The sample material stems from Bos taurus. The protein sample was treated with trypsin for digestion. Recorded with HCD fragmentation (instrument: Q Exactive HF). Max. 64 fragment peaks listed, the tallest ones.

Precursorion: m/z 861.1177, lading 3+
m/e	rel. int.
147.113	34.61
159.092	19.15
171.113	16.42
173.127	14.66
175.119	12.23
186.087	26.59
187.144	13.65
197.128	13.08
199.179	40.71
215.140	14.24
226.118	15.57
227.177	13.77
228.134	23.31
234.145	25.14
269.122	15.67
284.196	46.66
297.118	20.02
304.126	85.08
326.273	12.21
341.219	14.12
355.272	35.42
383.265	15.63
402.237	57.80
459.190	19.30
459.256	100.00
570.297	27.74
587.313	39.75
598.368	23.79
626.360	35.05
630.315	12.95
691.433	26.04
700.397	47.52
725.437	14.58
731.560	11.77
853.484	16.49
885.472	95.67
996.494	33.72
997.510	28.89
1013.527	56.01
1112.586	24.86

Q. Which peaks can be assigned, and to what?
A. 147.11 = y1+ +K, 234.15 = y2+ +S, 402.24 = y4+ +PA, 459.26 = y5+ +G, 587.31 = y6+ +Q, 700.40 = y7+ +L, 885.47 = y9+ +GQ, 1013.53 = y10+ +Q, 1112.59 = y11+ +V, 171.11 = b2+ +LG, 284.20 = b3+ +L, 383.27 = b4+ +V, 626.36 = b6+ +GW, 725.44 = b7+ +V, 853.48 = b8+ +Q, 570.30 = y6-NH3+, 996.49 = y10-NH3+, 355.27 = a4+, 598.37 = a6+, 186.09 = internal-QG, 226.12 = internal-GPA, 228.13 = internal-VQ, 159.09 = Imm-W

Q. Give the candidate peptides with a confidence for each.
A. LGLVGWVQNTDQGTVQGQLQGPASK, 99%

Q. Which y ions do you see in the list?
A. y1, y2, y4, y5, y6, y7, y9, y10 and y11.